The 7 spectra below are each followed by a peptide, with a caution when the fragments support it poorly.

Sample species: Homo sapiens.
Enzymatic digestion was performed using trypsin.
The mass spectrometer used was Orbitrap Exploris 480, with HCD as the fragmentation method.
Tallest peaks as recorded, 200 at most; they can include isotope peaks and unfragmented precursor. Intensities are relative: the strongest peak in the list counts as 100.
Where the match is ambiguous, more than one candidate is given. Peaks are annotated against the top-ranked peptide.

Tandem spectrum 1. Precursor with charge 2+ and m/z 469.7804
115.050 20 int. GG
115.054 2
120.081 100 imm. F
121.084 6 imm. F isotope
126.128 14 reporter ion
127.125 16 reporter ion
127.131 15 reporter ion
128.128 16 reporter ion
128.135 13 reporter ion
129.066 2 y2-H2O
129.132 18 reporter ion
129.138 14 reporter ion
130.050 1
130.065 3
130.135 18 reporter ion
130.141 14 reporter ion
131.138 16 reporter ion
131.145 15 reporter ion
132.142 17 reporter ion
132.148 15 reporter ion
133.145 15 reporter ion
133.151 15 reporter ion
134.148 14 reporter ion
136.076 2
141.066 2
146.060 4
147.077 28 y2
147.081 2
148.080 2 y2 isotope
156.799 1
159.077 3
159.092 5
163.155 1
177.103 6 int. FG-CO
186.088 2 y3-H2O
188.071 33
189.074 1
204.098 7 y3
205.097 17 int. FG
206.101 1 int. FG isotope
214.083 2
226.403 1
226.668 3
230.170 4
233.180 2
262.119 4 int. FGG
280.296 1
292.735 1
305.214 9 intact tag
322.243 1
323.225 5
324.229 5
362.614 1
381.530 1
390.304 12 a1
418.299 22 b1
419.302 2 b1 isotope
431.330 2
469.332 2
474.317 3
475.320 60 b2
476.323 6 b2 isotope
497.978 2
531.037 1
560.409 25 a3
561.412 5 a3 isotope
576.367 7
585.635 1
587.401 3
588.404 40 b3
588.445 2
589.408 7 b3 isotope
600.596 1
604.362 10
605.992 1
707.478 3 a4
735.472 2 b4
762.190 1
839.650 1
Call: (+304.21)-IGLFGGA
Probability: 95%
Other contenders: n/a
Matched intensity: 83%
Source protein: ATP synthase F(1) complex subunit beta, mitochondrial (ATP5F1B, P06576)

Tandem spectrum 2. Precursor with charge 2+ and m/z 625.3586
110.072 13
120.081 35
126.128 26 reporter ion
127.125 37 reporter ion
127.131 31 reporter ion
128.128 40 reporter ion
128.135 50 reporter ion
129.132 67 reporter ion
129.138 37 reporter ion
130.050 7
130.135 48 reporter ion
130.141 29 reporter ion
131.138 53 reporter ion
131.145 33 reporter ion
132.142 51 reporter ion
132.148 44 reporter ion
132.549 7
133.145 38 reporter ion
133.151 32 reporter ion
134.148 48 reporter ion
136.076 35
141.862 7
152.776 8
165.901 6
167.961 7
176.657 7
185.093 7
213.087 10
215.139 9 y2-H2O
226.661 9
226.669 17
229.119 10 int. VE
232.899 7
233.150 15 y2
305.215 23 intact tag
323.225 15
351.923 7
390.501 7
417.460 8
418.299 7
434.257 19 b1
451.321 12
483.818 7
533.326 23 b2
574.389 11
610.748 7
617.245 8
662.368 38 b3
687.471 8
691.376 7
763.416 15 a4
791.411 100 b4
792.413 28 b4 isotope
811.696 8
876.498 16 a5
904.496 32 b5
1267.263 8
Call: (+304.21)-EVEELILT
Probability: 99%
Other contenders: n/a
Matched intensity: 77%
Source protein: Apoptosis inhibitor 5 (API5, Q9BZZ5)

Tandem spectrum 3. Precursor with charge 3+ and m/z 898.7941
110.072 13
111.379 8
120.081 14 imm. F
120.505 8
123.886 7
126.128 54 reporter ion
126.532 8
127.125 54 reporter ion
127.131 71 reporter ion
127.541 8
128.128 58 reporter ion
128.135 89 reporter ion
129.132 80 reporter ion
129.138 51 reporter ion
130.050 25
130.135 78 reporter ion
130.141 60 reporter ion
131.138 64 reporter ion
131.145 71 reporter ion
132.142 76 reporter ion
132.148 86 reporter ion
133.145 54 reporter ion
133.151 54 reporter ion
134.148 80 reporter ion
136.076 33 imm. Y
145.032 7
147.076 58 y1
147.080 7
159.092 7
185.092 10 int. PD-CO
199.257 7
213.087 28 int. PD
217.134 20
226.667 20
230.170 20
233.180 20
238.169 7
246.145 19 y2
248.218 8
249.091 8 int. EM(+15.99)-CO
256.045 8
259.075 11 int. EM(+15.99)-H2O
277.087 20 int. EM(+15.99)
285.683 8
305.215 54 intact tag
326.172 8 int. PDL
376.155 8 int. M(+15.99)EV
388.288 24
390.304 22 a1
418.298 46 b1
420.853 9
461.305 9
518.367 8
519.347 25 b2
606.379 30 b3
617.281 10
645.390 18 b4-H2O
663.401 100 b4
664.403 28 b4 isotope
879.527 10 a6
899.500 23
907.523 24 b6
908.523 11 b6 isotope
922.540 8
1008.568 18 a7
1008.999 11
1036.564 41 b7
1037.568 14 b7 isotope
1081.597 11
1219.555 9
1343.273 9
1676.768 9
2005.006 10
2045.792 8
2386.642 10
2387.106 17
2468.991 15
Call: (+304.21)-ITSGPFEPDLYK(+304.21)SEM(+15.99)EVQ
Probability: 90%
Other contenders: n/a
Matched intensity: 81%
Source protein: Proliferation-associated protein 2G4 (PA2G4, Q9UQ80)

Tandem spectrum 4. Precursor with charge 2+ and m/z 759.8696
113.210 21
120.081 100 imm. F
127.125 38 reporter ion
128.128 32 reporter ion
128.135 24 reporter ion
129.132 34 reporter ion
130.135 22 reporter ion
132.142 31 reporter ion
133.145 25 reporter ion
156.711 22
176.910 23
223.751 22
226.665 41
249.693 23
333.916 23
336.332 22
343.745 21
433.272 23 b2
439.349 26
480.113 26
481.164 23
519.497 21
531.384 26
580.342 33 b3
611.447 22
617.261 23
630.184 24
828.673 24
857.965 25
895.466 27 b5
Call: (+304.21)-AGFWEEFESL
Probability: 50%
Other contenders: n/a

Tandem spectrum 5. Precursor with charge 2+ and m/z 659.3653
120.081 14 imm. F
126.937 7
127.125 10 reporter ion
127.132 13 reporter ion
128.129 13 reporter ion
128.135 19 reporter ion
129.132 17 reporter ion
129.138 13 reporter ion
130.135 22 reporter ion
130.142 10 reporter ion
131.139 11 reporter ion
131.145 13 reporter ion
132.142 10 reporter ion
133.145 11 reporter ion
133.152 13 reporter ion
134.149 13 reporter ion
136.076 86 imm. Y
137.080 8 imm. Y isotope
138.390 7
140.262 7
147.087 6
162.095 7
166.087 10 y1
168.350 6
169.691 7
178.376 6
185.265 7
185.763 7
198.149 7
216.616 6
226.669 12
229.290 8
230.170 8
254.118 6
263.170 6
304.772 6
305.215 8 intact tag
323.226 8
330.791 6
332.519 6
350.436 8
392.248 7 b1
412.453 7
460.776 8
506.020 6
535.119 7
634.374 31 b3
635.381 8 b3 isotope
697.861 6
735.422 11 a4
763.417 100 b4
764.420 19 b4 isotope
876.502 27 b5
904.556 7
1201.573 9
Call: (+304.21)-SLEEIYLF
Probability: 95%
Other contenders: n/a
Matched intensity: 72%
Source protein: Small ribosomal subunit protein uS5 (RPS2, P15880)

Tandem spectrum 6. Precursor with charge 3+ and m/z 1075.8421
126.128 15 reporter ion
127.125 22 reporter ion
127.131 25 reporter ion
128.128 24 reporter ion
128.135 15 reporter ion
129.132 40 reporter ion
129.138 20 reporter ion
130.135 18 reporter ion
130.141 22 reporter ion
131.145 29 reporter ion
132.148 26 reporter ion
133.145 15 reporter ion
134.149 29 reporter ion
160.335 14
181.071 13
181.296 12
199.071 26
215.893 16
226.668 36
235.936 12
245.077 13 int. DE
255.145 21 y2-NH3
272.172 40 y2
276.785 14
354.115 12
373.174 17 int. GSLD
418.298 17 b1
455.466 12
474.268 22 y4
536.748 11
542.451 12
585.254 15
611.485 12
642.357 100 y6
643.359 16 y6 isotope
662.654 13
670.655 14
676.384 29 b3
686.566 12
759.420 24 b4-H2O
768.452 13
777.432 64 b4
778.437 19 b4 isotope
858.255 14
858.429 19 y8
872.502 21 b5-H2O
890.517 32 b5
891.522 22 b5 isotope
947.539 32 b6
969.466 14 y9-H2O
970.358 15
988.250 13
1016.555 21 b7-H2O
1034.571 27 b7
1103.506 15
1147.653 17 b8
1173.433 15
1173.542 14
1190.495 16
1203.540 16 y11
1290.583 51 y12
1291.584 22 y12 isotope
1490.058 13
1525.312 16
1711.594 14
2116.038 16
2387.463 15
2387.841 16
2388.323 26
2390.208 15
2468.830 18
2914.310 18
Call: (+304.21)-LEETIGSLDTEADSGLSTDESEPATTPR
Probability: 90%
Other contenders: n/a
Matched intensity: 65%
Source protein: Specifically androgen-regulated gene protein (SARG, Q9BW04)

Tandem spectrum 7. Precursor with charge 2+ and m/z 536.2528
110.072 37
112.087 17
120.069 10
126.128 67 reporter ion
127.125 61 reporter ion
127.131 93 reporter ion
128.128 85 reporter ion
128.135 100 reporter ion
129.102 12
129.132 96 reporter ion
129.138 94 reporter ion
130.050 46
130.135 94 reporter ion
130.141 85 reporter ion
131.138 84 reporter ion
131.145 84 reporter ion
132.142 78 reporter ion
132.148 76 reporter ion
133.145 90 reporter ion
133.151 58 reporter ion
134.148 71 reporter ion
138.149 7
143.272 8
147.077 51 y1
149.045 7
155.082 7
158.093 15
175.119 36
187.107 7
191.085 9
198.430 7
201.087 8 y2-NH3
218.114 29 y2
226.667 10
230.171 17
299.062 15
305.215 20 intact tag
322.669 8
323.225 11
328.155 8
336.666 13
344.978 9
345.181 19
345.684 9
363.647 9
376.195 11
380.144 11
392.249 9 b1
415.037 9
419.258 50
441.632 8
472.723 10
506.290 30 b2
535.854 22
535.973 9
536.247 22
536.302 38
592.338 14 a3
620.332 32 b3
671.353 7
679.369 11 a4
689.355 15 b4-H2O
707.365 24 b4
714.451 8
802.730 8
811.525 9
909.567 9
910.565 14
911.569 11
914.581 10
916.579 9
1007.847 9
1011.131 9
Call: (+304.21)-SNNSM(+15.99)AQ
Probability: 99%
Other contenders: n/a
Matched intensity: 71%
Source protein: Charged multivesicular body protein 2a (CHMP2A, O43633)